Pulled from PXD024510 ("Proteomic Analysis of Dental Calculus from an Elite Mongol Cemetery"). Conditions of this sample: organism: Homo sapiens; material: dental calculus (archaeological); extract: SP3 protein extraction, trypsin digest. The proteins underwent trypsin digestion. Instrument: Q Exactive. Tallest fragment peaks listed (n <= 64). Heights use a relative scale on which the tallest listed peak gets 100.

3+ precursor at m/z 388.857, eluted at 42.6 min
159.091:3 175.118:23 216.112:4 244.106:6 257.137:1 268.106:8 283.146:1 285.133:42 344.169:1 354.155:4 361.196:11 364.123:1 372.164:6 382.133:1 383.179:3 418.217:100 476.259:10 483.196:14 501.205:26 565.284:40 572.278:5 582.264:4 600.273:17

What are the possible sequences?
FHSEVFGWR (almost certain)

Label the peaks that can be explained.
* 159.091 = W immonium
* 175.118 = y1
* 216.112 = int GW-CO
* 244.106 = int GW
* 257.137 = a2
* 283.146 = y4²⁺
* 285.133 = b2
* 344.169 = a3
* 354.155 = b3-H2O
* 361.196 = y2
* 372.164 = b3
* 383.179 = parent-NH3³⁺
* 418.217 = y3
* 483.196 = b4-H2O
* 501.205 = b4
* 565.284 = y4
* 572.278 = a5
* 582.264 = b5-H2O
* 600.273 = b5